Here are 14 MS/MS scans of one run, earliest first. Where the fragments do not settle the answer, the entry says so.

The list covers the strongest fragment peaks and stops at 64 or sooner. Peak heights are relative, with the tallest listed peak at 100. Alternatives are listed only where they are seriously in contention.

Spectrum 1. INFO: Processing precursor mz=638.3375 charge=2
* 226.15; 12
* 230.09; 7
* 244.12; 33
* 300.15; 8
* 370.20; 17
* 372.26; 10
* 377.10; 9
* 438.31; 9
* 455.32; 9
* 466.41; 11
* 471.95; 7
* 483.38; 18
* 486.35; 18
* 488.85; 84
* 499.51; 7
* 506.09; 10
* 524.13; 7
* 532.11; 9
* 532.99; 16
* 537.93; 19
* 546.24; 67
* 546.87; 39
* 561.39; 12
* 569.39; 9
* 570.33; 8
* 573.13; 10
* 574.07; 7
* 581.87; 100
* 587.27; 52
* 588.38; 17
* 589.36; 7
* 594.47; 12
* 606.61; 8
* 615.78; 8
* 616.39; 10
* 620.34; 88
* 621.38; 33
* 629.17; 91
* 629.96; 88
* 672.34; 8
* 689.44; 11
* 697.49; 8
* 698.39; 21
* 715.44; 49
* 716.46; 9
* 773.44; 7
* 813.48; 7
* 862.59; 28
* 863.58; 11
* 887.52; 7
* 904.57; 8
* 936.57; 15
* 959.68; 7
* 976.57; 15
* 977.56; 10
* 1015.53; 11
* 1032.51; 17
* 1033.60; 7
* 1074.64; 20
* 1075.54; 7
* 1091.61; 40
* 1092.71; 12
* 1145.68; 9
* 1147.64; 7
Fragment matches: 581.87: y10(2+), 629.17: precursor-H2O(2+), 488.85: y8(2+), 546.24: y9(2+), 587.27: y5, 715.44: y6, 1091.61: y9, 244.12: y2, 862.59: y7, 698.39: y6-NH3, 486.35: y4, 588.38: y5 iso1, 1032.51: b9, 976.57: y8, 1092.71: y9 iso1, 226.15: y2-H2O, 561.39: b5, 1015.53: b9-NH3, 863.58: y7 iso1, 689.44: b6, 977.56: y8 iso1, 372.26: y3, 716.46: y6 iso1, 569.39: y5-H2O, 904.57: b8, 300.15: b3, 672.34: b6-NH3, 887.52: b8-NH3, 1033.60: b9 iso1, 773.44: b7-NH3
Match: IADNFQTNKPK
Chance of being right: 99%
Elemental formula: C56H90N16O18 | Bonds covered: 9 of 10 | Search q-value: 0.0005 | Observed mass: 1274.660 Da | Peptide ends: one end was not made by the enzyme | Residues the ladder does not order: P10-K11

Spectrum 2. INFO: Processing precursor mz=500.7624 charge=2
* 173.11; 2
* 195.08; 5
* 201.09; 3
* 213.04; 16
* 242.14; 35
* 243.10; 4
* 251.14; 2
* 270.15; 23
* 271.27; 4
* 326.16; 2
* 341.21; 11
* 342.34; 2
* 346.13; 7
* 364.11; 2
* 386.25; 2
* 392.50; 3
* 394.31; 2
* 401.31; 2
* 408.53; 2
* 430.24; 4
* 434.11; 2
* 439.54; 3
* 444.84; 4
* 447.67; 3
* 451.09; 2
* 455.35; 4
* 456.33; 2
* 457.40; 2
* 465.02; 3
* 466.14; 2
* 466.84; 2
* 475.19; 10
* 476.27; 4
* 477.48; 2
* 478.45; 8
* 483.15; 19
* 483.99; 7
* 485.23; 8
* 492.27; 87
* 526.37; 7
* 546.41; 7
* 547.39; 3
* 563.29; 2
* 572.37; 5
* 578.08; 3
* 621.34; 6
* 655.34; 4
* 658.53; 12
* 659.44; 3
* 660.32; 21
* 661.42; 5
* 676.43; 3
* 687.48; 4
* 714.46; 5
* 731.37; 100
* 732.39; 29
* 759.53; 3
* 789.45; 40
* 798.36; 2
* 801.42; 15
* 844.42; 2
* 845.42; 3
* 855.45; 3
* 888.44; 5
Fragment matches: 731.37: y7, 242.14: a2, 732.39: y7 iso1, 270.15: b2, 660.32: y6, 341.21: b3, 475.19: y4, 346.13: y3, 526.37: b5, 546.41: y5, 661.42: y6 iso1, 655.34: b6, 455.35: b4, 476.27: y4 iso1, 547.39: y5 iso1, 844.42: y8, 456.33: b4 iso1
Match: (cam)-VIANAEGNR
Chance of being right: 70%
Observed mass: 999.510 Da

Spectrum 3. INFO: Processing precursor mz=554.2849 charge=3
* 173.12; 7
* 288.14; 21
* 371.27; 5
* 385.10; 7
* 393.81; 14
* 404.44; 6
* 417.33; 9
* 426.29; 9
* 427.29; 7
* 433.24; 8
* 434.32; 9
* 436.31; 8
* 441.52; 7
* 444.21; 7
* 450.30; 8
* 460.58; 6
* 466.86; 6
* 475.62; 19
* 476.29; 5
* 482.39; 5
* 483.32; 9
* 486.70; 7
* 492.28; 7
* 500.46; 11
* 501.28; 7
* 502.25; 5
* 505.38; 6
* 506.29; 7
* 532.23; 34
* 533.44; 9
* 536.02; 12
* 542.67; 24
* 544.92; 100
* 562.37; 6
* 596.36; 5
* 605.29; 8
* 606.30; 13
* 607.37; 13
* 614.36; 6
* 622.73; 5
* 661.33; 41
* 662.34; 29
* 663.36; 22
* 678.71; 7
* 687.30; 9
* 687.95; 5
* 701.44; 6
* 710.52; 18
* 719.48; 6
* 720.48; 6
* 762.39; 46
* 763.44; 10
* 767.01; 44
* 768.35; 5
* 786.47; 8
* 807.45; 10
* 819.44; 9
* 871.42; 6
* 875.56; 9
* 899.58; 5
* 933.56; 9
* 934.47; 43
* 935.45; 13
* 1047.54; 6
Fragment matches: 762.39: y6, 767.01: y13(2+), 661.33: y5, 532.23: y4, 288.14: y2, 710.52: y12(2+), 393.81: b7(2+), 763.44: y6 iso1, 875.56: y7, 687.30: b12(2+), 417.33: y3, 450.30: b8(2+), 786.47: b7, 1047.54: y9, 614.36: b5, 899.58: b8, 371.27: b3, 482.39: b4-NH3, 596.36: b5-H2O, 622.73: b11(2+)
Match: KLEKN(deam)GDITEDELR
Chance of being right: 95%
Elemental formula: C69H117N19O28 | Bonds covered: 10 of 13 | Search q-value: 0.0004 | Observed mass: 1659.833 Da | Residues the ladder does not order: K4-N5, G6-D7, L13-R14

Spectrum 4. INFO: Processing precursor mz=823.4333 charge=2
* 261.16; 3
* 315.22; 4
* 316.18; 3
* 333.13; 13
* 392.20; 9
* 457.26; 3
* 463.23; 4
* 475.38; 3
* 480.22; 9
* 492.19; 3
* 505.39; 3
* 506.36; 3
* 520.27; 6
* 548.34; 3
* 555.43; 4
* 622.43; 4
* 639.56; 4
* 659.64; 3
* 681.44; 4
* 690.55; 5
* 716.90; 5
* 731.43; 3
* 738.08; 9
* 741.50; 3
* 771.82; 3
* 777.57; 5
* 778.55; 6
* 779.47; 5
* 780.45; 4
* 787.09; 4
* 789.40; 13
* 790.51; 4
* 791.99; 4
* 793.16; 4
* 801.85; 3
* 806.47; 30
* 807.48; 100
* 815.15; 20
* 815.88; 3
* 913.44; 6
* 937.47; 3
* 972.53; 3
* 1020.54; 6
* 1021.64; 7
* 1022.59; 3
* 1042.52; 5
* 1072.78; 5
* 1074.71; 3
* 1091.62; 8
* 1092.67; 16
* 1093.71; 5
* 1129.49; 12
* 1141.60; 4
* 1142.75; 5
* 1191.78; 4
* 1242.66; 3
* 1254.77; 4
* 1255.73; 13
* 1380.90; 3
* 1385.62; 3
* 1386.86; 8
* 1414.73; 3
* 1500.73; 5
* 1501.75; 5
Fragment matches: 392.20: y3, 1091.62: y10, 1020.54: y9, 690.55: y6, 777.57: y7, 1141.60: b11, 555.43: b5, 315.22: a3, 1254.77: b12, 261.16: y2, 1074.71: y10-NH3, 505.39: y4, 1414.73: y13-NH3, 741.50: b7, 1385.62: b13
Match: ITQLVADQSGQIMNK
Chance of being right: 90%
Elemental formula: C69H120N20O24S | Bonds covered: 8 of 14 | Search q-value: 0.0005 | Observed mass: 1644.852 Da | Peptide ends: one end was not made by the enzyme | Residues the ladder does not order: I1-V5, G10-Q11, N14-K15

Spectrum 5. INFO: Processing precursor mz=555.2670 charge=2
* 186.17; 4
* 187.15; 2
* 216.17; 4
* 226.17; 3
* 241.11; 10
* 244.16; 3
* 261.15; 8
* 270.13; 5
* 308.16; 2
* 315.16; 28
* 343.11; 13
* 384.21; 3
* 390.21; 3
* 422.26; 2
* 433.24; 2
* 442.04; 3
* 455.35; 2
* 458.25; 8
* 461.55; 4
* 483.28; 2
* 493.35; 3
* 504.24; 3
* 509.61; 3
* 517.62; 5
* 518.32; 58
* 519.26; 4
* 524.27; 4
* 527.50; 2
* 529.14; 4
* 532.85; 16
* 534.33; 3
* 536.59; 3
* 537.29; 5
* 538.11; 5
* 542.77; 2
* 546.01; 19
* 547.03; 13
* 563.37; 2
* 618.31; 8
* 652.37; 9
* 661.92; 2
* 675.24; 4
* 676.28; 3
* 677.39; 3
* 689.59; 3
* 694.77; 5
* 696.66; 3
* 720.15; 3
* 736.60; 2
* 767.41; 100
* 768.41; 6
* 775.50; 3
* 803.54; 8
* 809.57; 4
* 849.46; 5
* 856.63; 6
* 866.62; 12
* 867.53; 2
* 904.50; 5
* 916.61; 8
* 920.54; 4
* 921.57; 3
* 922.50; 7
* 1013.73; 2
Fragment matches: 767.41: y6, 315.16: a2, 546.01: precursor-H2O(2+), 343.11: b2, 866.62: y7, 652.37: y5, 458.25: b3, 261.15: y2, 768.41: y6 iso1, 216.17: a1, 390.21: y3, 867.53: y7 iso1
Match: (cam)-WVDVYENK
Chance of being right: 90%
Elemental formula: C51H72N12O16 | Bonds covered: 5 of 7 | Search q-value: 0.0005 | Observed mass: 1108.519 Da | Residues the ladder does not order: V4-Y5, N7-K8

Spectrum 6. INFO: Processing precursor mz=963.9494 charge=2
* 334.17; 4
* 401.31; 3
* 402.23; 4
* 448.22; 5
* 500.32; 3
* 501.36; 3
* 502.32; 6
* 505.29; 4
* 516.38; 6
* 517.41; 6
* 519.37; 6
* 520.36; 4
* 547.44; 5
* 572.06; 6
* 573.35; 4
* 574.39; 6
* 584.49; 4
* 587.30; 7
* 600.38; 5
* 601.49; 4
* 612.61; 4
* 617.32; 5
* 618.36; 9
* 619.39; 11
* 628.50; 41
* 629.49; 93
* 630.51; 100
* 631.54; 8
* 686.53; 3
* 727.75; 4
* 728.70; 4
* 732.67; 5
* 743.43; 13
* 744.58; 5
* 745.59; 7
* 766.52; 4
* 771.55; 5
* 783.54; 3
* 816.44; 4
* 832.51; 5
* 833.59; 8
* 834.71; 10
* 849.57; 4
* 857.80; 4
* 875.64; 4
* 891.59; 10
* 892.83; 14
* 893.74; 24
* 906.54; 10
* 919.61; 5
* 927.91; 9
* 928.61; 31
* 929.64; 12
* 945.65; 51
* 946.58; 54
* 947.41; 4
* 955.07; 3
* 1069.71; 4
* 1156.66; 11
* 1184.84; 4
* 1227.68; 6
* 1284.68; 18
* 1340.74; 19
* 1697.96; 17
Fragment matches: 1340.74: b12, 1284.68: y11, 1697.96: b15, 743.43: y6, 1156.66: y9, 906.54: y7, 587.30: y5, 1227.68: y10, 502.32: a5, 744.58: y6 iso1, 771.55: b8, 1069.71: y8, 955.07: precursor-H2O(2+)
Match: VVTDDIGASYYRPEMPN
Chance of being right: 90%
Elemental formula: C84H127N21O29S | Bonds covered: 8 of 16 | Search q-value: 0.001 | Observed mass: 1925.884 Da | Peptide ends: one end was not made by the enzyme | Residues the ladder does not order: V1-I6, P13-M15, P16-N17

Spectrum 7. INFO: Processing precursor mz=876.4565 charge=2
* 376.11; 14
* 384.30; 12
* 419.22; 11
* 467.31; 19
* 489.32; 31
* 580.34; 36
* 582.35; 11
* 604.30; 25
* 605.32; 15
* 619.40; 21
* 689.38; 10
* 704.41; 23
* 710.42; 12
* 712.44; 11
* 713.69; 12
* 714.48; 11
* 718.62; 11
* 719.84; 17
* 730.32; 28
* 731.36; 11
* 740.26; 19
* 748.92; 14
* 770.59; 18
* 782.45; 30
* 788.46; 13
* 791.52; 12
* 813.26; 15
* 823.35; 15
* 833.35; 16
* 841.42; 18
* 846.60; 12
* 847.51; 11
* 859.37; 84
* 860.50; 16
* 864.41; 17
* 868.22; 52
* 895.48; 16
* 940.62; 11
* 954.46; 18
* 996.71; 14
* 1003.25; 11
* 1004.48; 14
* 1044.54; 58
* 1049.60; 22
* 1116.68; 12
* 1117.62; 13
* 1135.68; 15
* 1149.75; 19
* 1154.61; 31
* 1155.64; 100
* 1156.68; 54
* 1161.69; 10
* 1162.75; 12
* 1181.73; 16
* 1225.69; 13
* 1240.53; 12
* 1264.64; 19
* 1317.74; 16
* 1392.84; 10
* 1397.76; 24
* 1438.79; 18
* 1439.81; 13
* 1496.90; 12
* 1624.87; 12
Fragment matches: 489.32: y5, 604.30: y6, 704.41: b6, 846.60: y8, 791.52: b7, 1161.69: y11
Match: KSVFEISDEIN(deam)GLATK
Chance of being right: 55%
Observed mass: 1750.898 Da

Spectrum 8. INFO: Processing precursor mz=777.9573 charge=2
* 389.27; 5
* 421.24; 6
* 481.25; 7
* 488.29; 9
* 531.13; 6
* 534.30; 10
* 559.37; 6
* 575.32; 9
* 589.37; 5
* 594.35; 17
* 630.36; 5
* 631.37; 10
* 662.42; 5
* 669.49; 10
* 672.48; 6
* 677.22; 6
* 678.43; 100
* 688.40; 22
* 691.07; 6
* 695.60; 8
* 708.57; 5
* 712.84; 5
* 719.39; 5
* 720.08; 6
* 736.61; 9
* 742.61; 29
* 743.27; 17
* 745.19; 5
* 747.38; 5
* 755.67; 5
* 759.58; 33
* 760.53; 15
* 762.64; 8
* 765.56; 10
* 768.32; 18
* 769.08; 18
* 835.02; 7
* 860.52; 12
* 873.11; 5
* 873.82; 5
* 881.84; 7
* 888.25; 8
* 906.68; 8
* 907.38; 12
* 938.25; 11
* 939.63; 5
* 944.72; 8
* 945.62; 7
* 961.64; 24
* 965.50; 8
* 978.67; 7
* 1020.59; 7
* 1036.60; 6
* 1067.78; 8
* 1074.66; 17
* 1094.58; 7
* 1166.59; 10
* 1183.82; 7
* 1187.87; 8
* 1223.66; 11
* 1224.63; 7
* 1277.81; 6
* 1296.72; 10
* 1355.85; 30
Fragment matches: 678.43: y13(2+) or b7-NH3, 759.58: y7, 1355.85: y13, 742.61: y14(2+), 961.64: y9, 594.35: b6, 1074.66: y10, 760.53: y7 iso1, 860.52: y8, 1166.59: b12, 669.49: y13-H2O(2+), 488.29: y4, 1187.87: y11, 481.25: b5, 978.67: b10-H2O, 672.48: y6, 559.37: y5, 389.27: y3
Match: AQPALLTTSIAVLEK
Chance of being right: 99%
Elemental formula: C70H123N17O22 | Bonds covered: 11 of 14 | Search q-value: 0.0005 | Observed mass: 1553.900 Da | Peptide ends: one end was not made by the enzyme | Residues the ladder does not order: P3-A4, L13-K15

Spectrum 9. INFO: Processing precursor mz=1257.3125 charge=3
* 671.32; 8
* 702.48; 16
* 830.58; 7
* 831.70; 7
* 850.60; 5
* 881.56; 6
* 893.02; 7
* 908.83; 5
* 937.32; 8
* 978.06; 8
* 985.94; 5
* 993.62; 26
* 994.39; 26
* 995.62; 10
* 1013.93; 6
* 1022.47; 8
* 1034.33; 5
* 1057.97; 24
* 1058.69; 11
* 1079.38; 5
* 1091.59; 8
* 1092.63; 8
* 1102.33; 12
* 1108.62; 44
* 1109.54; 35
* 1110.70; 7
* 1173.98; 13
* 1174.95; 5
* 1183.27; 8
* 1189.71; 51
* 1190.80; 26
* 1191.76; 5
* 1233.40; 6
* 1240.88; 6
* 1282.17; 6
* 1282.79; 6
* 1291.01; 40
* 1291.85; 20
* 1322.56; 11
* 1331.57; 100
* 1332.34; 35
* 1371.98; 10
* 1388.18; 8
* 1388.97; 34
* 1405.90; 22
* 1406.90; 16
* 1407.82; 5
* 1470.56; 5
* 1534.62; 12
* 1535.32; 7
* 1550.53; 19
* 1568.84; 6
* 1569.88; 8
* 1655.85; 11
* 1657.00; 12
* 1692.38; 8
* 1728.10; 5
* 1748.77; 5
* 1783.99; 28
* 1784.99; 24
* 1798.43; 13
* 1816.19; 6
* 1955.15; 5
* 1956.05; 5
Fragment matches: none
Match: unidentified
Observed mass: 3768.916 Da

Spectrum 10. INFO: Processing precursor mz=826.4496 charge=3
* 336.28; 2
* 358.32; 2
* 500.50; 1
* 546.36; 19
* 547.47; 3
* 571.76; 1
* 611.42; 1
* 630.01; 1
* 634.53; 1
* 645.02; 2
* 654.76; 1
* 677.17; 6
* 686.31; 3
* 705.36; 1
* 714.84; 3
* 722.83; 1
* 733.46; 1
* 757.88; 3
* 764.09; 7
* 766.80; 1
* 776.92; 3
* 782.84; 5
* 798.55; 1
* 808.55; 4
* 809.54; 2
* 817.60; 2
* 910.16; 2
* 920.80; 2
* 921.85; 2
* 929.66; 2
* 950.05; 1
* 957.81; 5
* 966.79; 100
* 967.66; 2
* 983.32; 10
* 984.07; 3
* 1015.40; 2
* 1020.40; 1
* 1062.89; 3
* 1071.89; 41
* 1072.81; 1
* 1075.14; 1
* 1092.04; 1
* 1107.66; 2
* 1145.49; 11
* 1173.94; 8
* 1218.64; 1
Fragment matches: 966.79: b17(2+), 1071.89: b19(2+), 546.36: y5, 1145.49: b20(2+), 1173.94: b21(2+), 764.09: b20(3+), 714.84: b19(3+), 547.47: y5 iso1, 686.31: b12(2+), 645.02: b17(3+), 336.28: y3
Match: NELDKVTEVLQTPDHVLPLFGL
Chance of being right: 90%
Elemental formula: C113H181N27O35 | Bonds covered: 5 of 21 | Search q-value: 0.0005 | Observed mass: 2476.327 Da | Peptide ends: one end was not made by the enzyme | Residues the ladder does not order: N1-T12, P13-L17, P18-L19

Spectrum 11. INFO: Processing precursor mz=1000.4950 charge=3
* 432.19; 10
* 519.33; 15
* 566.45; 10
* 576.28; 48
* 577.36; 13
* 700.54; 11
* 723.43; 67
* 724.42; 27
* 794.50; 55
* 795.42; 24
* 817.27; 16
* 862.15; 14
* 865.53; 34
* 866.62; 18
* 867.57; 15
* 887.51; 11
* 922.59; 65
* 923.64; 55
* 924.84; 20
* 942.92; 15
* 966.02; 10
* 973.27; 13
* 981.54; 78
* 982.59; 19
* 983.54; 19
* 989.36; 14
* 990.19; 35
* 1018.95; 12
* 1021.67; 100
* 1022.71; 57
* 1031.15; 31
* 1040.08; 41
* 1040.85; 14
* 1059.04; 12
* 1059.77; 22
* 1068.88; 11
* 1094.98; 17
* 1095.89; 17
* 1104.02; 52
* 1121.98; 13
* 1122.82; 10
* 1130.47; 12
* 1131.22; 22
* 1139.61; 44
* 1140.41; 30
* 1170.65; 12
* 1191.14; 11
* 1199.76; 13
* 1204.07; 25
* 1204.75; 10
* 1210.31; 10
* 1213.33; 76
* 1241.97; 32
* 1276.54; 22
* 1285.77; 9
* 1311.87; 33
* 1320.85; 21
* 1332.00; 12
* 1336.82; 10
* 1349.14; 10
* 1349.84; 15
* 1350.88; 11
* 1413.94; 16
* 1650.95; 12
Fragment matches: 1021.67: y11, 723.43: y7, 922.59: y10, 1022.71: y11 iso1, 794.50: y8, 1104.02: y22(2+) or b21(2+), 576.28: y6, 990.19: b18(2+), 865.53: y9, 724.42: y7 iso1, 795.42: y8 iso1, 866.62: y9 iso1, 1349.84: y14, 519.33: y5, 577.36: y6 iso1, 1650.95: b15, 1350.88: y14 iso1, 432.19: y4, 566.45: b5, 1349.14: b27(2+)
Match: N(deam)HTIVLNDANLEDTVTNIVGAAFGSAGER
Chance of being right: 60%
Alternatives: NHTIVLN(deam)DANLEDTVTNIVGAAFGSAGER 10%; NHTIVLNDAN(deam)LEDTVTNIVGAAFGSAGER 10%
The doubt is over which residue is modified.
Observed mass: 2998.463 Da

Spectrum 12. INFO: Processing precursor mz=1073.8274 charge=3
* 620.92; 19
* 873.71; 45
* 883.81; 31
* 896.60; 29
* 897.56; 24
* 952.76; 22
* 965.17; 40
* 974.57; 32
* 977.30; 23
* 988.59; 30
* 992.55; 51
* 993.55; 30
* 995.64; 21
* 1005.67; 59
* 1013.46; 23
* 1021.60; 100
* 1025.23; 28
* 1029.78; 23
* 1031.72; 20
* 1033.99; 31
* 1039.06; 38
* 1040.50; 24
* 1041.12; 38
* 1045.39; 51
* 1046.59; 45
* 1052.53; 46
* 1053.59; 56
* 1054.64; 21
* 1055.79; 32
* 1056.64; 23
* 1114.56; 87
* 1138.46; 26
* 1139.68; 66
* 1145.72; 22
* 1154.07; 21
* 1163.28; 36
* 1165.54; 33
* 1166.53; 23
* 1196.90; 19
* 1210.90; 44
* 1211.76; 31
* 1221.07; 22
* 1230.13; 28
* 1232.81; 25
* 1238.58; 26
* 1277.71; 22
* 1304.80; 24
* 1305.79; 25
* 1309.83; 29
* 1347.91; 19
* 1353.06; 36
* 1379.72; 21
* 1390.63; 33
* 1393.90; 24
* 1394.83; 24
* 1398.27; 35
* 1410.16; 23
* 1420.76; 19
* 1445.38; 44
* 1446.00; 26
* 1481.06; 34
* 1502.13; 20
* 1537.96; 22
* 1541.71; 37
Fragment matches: 1114.56: y21(2+), 1139.68: b10, 1005.67: y19(2+), 992.55: b9, 1052.53: y9, 1041.12: y20(2+), 974.57: b9-H2O, 883.81: b16(2+), 993.55: b9 iso1, 896.60: y7, 977.30: y18(2+), 995.64: y8, 1379.72: y13-NH3
Match: LPDFAGDYIFAGPWQ(deam)SGGDDGGVFESSIWK
Chance of being right: 40%
Observed mass: 3218.460 Da

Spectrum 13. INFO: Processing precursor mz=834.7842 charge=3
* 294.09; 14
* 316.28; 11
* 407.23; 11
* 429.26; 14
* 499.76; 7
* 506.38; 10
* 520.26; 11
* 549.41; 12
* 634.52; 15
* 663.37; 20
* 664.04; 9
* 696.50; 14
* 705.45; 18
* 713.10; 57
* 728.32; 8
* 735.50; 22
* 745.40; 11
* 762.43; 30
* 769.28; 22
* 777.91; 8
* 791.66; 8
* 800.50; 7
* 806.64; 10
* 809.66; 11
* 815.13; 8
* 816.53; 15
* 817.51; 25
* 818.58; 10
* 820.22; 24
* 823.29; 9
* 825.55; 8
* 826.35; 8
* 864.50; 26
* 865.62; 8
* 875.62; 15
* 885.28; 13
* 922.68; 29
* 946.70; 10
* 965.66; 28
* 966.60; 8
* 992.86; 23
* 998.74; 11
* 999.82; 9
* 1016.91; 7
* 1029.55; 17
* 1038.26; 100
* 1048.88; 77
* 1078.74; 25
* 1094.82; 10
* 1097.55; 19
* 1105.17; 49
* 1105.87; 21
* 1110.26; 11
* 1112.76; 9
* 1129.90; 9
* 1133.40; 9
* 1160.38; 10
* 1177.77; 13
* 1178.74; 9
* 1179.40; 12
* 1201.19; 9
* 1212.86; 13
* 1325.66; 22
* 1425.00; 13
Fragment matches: 1048.88: b18(2+), 713.10: b12(2+), 1105.17: b19(2+), 965.66: y8, 864.50: y7, 1078.74: y9, 820.22: b14(2+), 1325.66: b11, 735.50: y6, 663.37: b11(2+), 1097.55: b9, 634.52: y5, 875.62: b15-H2O(2+), 294.09: y2, 885.28: b7, 1177.77: y10, 809.66: y14(2+), 1110.26: y19(2+), 407.23: y3, 506.38: y4, 966.60: y8 iso1, 865.62: y7 iso1, 728.32: a6, 499.76: b8(2+), 800.50: y14-H2O(2+)
Match: (cam)-ILDDNQELVDIVITETQVLFK
Chance of being right: 35%
Alternatives: ILDDNQE(cam)LVDIVITETQVLFK 15%
The doubt is over which residue is modified.
Observed mass: 2501.331 Da

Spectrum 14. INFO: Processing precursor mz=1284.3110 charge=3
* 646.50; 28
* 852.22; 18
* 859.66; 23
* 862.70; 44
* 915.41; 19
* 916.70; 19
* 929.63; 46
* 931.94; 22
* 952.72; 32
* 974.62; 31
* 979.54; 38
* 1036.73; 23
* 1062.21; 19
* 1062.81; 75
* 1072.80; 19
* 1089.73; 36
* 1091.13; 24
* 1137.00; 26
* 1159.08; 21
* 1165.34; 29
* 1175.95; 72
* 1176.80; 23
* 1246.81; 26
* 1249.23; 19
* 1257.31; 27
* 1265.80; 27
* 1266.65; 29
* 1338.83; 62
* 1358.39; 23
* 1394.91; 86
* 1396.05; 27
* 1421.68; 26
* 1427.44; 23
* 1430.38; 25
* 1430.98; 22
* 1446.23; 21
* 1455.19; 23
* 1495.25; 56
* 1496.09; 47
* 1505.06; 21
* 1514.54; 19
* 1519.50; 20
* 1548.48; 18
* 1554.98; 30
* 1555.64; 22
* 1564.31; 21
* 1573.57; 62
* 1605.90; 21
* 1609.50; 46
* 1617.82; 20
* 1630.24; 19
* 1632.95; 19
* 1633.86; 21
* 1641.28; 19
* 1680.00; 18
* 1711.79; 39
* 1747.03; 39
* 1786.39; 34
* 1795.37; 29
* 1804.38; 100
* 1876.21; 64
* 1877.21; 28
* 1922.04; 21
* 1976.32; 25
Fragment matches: 1804.38: b35(2+), 1062.81: y10, 1175.95: y11, 1876.21: b18, 1573.57: b31(2+), 1495.25: b29(2+), 862.70: y8, 1711.79: b33(2+), 1747.03: b34(2+), 1089.73: b10, 1165.34: b23-H2O(2+) or b34(3+), 1976.32: y19, 859.66: b16(2+), 1430.98: b28(2+), 1505.06: y14, 1633.86: y15, 1519.50: y30-H2O(2+), 1630.24: b32(2+)
Match: VVELAHFHGVSVEAELGTVGGQ(deam)EDDVIAEGVIYADPK
Chance of being right: 40%
Alternatives: VVELAHFHGVSVEAELGTVGGQEDDVIAEGVIYADPK via the M+1 peak 25%
The extra dalton could be deamidation or an isotope peak.
Observed mass: 3849.911 Da

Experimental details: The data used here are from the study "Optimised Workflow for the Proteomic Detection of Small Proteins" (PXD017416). The biological material was derived from Bacillus subtilis subsp. subtilis str. 168. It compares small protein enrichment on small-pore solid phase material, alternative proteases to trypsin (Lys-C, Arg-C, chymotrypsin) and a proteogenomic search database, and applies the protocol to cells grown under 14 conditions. Sample conditions: strain: 168 trp+; material: cells; extract: trypsin digest; method: LTQ Orbitrap Elite, CID. Enzyme: trypsin. Frag. method: CID. Low-resolution MS/MS; allow 0.5 m/z on fragment masses.